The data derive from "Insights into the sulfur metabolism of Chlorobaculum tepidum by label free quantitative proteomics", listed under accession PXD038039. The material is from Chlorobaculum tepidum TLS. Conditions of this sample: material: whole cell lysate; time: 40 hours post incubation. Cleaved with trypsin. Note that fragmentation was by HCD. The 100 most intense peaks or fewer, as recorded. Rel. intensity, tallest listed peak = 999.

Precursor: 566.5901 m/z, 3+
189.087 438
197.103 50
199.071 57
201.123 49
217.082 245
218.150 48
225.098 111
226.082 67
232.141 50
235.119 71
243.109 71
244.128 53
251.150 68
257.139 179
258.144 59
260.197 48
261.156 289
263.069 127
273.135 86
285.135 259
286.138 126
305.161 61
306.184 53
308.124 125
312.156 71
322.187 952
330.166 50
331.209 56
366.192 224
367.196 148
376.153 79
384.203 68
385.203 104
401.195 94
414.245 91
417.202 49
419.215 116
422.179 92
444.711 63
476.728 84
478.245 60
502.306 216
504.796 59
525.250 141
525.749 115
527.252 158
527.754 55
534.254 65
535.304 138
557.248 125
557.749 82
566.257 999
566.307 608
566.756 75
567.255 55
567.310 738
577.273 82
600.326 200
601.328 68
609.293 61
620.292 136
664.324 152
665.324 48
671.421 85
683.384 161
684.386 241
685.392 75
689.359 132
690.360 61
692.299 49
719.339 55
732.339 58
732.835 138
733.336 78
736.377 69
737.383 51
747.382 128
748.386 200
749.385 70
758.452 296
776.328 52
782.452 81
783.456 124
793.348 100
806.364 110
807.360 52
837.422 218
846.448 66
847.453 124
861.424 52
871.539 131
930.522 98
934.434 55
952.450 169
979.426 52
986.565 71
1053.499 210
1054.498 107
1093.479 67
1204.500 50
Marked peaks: a2 = 189.09, b2-H2O = 199.07, b2 = 217.08, y2-NH3 = 244.13, y2 = 261.16, y7^2 = 419.22, y8^2 = 476.73, y9^2 = 527.25, y9^2 13C = 527.75, y10^2 = 620.29, y12-H2O^2 = 732.34, y12-NH3^2 = 732.84, y12-NH3^2 13C = 733.34, y6 = 736.38, y6 13C = 737.38, b13^2 = 776.33, y7 = 837.42, y8-H2O = 934.43, y8 = 952.45, y9 = 1053.50, y9 13C = 1054.50
Rank 1: SEQNWTDTGRFDNK (near certain, 99%)
PTMs: none; Elemental formula: C71H104N22O27; Theoretical neutral mass: 1696.7441 Da; Explained intensity: 21%; Bonds covered: 8 of 13; Protein match: Methyltransferase, putative (CT0890, Q8KE04); Measured neutral mass: 1696.748 Da
Probable second peptide in the scan: HFVPATGM[Oxidation]VR (2+), giving b2 = 285.14, b3 = 384.20, y4 = 478.25, y7 = 747.38, y8 = 846.45